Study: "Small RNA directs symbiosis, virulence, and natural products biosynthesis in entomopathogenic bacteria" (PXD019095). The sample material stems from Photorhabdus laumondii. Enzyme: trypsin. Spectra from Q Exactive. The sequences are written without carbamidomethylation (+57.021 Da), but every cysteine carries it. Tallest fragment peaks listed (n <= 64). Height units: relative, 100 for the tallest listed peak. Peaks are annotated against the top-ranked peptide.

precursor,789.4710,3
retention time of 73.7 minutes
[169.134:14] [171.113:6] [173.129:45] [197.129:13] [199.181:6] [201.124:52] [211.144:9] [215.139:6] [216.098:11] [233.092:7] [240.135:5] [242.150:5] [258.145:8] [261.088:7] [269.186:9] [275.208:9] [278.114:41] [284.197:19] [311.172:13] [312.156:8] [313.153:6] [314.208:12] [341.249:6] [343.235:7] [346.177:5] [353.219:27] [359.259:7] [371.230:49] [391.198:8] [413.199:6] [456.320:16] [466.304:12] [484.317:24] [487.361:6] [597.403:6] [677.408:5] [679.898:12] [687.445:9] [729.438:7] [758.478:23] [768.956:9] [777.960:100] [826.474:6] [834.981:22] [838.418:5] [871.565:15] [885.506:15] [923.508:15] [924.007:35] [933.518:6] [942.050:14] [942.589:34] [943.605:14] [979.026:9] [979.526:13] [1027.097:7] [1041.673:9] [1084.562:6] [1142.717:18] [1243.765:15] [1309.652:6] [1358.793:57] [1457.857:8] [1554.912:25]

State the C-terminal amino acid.
Lysine, K.

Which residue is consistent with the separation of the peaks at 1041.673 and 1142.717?
It works out to 101.044, which fits threonine (T) (residue mass 101.048).

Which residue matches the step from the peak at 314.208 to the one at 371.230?
Gap: 57.022 | Match: glycine (G) | Residue mass: 57.021

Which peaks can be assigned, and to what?
internal PV-CO = 169.134, internal IG = 171.113, a2 = 173.129, internal PV = 197.129, b2 = 201.124, internal IT = 215.139, internal TN = 216.098, y2 = 275.208, internal LIG = 284.197, internal NPV = 311.172, internal PVN[Deamidated] = 312.156, internal TNP = 313.153, b3 = 314.208, a4 = 343.235, b4-H2O = 353.219, b4 = 371.230, internal PVN[Deamidated]T = 413.199, a5 = 456.320, b5-H2O = 466.304, b5 = 484.317, y4 = 487.361, b6 = 597.403, y13++ = 679.898, y6 = 687.445, y14++ = 729.438, y7 = 758.478, y15-H2O++ = 768.956, y15++ = 777.960, y16-NH3++ = 826.474, y16++ = 834.981, y8 = 871.565, y17++ = 885.506, y18++ = 942.050, y20++ = 1027.097, y10 = 1041.673, y11 = 1142.717, y12 = 1243.765, y13 = 1358.793, y14 = 1457.857, y15 = 1554.912

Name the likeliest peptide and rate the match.
SLIGIITNPVN[Deamidated]TTVAIAAEVLKK (confidence 99%)

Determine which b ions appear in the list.
b2, b3, b4, b5 and b6.